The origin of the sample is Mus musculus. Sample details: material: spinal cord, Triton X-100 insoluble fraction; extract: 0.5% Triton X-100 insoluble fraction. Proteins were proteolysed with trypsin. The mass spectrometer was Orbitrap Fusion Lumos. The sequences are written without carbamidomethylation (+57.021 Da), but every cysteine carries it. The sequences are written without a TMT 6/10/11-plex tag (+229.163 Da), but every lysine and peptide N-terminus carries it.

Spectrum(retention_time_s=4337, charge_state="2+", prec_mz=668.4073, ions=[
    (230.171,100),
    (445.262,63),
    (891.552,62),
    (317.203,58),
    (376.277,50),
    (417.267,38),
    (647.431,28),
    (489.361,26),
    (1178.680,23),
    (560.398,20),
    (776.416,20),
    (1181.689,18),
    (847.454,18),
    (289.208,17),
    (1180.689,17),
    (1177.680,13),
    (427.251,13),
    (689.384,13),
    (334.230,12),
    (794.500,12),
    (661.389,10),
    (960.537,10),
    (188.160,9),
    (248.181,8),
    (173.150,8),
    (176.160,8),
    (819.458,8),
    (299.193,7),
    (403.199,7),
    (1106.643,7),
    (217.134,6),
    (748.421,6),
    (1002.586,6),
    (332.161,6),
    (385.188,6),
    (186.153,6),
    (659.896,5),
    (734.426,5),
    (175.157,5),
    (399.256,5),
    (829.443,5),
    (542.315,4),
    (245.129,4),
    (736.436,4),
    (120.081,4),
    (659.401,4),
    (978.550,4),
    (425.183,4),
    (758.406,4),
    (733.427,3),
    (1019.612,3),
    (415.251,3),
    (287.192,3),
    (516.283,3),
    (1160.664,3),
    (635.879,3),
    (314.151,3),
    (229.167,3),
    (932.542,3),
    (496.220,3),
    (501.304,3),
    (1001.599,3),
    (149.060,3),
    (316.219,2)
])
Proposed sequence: SQPFSALK (secure, 99%)
PTMs: only the fixed ones | Chemical formula: C56[13C]8H104N12[15N]2O16 | Precursor mass error: +2.7 ppm | Cleavages seen: 7 of 7 | Source protein: Carboxypeptidase M (Cpm, Q80V42) | Taxon: Mus musculus | Measured neutral mass: 1334.800 Da | Order not fixed by the main ion series: none
Peak annotations: 376.28 (y1), 489.36 (y2), 560.40 (y3), 647.43 (y4), 794.50 (y5), 891.55 (y6), 1019.61 (y7), 317.20 (b1), 445.26 (b2), 542.32 (b3), 689.38 (b4), 776.42 (b5), 847.45 (b6), 960.54 (b7), 1001.60 (y7-H2O), 1002.59 (y7-NH3), 501.30 (y7-H2O^2), 427.25 (b2-H2O), 758.41 (b5-H2O), 829.44 (b6-H2O), 289.21 (a1), 417.27 (a2), 661.39 (a4), 748.42 (a5), 819.46 (a6), 932.54 (a7), 659.40 (parent-H2O^2), 659.90 (parent-NH3^2), 217.13 (int. PF-CO), 245.13 (int. PF), 314.15 (int. PFS-H2O), 332.16 (int. PFS), 403.20 (int. PFSA), 516.28 (int. PFSAL), 120.08 (imm(F)), 230.17 (whole tag)